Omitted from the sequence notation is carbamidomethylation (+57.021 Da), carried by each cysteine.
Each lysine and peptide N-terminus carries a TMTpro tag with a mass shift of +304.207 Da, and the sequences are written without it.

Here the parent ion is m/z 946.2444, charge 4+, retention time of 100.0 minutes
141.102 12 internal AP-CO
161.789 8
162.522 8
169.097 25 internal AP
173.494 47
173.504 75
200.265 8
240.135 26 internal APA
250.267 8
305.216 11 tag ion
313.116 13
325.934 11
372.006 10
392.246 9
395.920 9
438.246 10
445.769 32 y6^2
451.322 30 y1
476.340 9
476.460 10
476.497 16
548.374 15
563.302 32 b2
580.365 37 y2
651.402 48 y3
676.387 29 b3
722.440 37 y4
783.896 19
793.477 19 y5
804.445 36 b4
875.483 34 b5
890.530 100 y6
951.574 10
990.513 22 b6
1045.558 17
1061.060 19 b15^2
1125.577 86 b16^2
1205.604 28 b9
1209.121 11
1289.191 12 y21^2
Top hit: EELQAN[Deamidated]GSAPAADKEEPASGSAATPAAAEK 0.90
Modified residues: deamidation on N6; Chemical formula: C142[13C]21H264N36[15N]6O59; Mass error: +0.3 ppm; Intensity explained: 68%; Cleavages seen: 14 of 29; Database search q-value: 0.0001; Protein: Myristoylated alanine-rich C-kinase substrate (Marcks, P26645); Residues: 56-85

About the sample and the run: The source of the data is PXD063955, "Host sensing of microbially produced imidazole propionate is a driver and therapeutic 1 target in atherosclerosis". Sample source (organism): Mus musculus. The proteins underwent trypsin digestion. For these measurements the instrument was Orbitrap Fusion and fragmentation was done by HCD.